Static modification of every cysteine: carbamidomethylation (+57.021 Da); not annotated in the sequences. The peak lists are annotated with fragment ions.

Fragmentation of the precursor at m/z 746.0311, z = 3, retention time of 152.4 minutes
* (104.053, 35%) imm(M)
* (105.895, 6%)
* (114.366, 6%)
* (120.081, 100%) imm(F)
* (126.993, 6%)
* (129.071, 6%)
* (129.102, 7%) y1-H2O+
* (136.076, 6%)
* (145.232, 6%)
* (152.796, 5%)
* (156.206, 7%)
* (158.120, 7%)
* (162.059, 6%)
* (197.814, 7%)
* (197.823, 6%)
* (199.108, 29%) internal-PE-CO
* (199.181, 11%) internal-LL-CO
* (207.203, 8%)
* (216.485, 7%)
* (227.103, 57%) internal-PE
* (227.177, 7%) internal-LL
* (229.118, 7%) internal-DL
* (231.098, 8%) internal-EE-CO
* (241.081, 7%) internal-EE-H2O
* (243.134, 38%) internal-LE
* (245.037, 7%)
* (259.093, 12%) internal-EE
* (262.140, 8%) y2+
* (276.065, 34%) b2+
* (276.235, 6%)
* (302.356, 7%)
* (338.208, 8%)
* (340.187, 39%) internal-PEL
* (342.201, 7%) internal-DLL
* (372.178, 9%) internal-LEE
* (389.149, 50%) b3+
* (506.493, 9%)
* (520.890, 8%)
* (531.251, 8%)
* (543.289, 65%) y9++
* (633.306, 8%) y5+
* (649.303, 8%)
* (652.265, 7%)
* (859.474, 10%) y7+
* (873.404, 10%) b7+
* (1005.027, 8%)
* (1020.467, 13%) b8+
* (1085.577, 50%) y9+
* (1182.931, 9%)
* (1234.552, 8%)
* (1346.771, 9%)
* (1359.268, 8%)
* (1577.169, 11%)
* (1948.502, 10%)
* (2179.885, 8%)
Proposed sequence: CDLLLEEFMPELIEELDK (prob. 90%)
Chemical formula: C99H158N20O34S2
Theoretical neutral mass: 2235.0691 Da
Precursor error: +1.1 ppm
Bond coverage: 8 of 17
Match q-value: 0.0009
Organism: Brugia malayi
Observed mass: 2235.071 Da
Order not fixed by the main ion series: C1-D2, L4-E7, P10-E11, E14-L16, D17-K18

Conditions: The origin of the sample is Brugia malayi. Sample details: material: whole worms; time: adult female; treatment: PNGase F deglycosylation in 18O water; extract: total tryptic peptides (no enrichment). Peptides were generated by digestion with trypsin. Recorded with HCD fragmentation (instrument: Q Exactive).